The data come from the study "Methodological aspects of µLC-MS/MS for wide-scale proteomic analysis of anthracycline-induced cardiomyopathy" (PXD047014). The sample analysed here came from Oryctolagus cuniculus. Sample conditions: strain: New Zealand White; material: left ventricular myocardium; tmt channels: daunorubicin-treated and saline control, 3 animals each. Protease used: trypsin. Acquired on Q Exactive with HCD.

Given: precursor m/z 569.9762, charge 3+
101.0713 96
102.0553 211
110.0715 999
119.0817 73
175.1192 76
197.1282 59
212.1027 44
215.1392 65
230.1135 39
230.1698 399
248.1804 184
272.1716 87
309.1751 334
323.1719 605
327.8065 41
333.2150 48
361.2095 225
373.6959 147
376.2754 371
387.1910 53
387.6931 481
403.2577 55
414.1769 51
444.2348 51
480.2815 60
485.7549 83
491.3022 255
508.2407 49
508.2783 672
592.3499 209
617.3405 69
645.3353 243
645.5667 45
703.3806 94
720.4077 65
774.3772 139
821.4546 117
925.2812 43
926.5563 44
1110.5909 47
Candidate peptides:
1. (tmt)-MFHELTQTDK(tmt), 0.99
Error: +0.0 ppm
Share of listed intensity explained: 82%
Cleavages seen: 9 of 9
Protein match: C-1-tetrahydrofolate synthase, cytoplasmic (MTHFD1, G1T1U7)
Location: 464-473
Taxon: Oryctolagus cuniculus
Precursor neutral mass: 1706.907 Da
Labelled peaks:
- imm Q, 101.0713
- imm E, 102.0553
- imm H, 110.0715
- LT-H2O internal, 197.1282
- TQ-H2O internal, 212.1027
- LT internal, 215.1392
- TQ internal, 230.1135
- intact tag, 230.1698
- b3 2+, 323.1719
- a1, 333.2150
- b1, 361.2095
- y1, 376.2754
- b4 2+, 387.6931
- FHE internal, 414.1769
- b5 2+, 444.2348
- a2, 480.2815
- b6-H2O 2+, 485.7549
- y2, 491.3022
- b2, 508.2783
- y3, 592.3499
- a3, 617.3405
- b3, 645.3353
- y4-NH3, 703.3806
- y4, 720.4077
- b4, 774.3772
- y5, 821.4546